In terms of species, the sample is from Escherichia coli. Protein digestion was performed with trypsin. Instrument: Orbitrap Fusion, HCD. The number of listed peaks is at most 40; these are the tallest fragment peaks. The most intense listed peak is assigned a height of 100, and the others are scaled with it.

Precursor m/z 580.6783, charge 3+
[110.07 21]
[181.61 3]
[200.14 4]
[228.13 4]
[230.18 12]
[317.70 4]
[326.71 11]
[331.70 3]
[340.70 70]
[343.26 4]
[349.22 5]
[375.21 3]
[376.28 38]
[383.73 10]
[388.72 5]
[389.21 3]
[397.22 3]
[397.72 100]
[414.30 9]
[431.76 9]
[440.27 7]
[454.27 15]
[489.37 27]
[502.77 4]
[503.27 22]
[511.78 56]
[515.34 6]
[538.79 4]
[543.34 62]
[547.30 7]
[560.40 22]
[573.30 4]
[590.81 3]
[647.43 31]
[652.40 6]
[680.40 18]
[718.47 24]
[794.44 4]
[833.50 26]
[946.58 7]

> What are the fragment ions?
376.28 → y1 +K(tmt)
489.37 → y2 +I
560.40 → y3 +A
647.43 → y4 +S
718.47 → y5 +A
833.50 → y6 +D
946.58 → y7 +L
343.26 → b1 +(tmt)-L
414.30 → b2 +A
543.34 → b3 +E
680.40 → b4 +H
340.70 → b4 2+
794.44 → b5 +N
397.72 → b5 2+
454.27 → b6 2+ +L
511.78 → b7 2+ +D
547.30 → b8 2+ +A
590.81 → b9 2+ +S
331.70 → b4-H2O 2+
388.72 → b5-H2O 2+
389.21 → b5-NH3 2+
502.77 → b7-H2O 2+
503.27 → b7-NH3 2+
538.79 → b8-NH3 2+
515.34 → a3
652.40 → a4
200.14 → int. NL-CO
228.13 → int. NL
110.07 → immonium H

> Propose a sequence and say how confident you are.
1. (tmt)-LAEHNLDASAIK(tmt) | very high, 99%

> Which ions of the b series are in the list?
b1, b2, b3, b4, b5, b6, b7, b8 and b9.

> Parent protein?
Dihydrolipoyllysine-residue succinyltransferase component of 2-oxoglutarate dehydrogenase complex (sucB, P0AFG7), residues 122 to 133.

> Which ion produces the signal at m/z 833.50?
The ion at m/z 833.50 is y6, corresponding to the last 6 residues (DASAIK), charge 1+.

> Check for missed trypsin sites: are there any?
No missed sites.